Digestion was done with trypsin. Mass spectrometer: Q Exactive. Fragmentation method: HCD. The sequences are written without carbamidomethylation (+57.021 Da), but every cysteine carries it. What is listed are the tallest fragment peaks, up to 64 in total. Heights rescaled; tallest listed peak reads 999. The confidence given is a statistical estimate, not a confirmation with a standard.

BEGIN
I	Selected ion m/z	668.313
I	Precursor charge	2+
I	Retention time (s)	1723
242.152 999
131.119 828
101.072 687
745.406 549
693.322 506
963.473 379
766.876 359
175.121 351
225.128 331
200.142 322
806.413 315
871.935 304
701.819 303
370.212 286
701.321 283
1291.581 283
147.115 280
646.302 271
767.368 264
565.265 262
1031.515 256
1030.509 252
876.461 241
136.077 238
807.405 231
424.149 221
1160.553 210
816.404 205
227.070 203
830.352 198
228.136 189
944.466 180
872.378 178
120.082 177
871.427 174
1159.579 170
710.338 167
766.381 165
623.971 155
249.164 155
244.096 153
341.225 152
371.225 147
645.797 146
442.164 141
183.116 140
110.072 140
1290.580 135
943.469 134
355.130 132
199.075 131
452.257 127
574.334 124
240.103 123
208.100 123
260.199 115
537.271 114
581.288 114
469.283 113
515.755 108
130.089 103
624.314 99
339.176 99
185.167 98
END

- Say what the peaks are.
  {"101.072": "imm. Q", "130.089": "y1-17", "147.115": "y1", "227.070": "b2-18", "260.199": "y2", "355.130": "b3-18", "371.225": "y3-17", "442.164": "b4-18", "537.271": "y9-18^2+", "574.334": "y4", "745.406": "y6", "876.461": "y7", "963.473": "y8"}

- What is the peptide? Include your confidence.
  EDQSMGNWQIK [firm]

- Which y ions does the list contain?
  y1, y2, y4, y6, y7 and y8.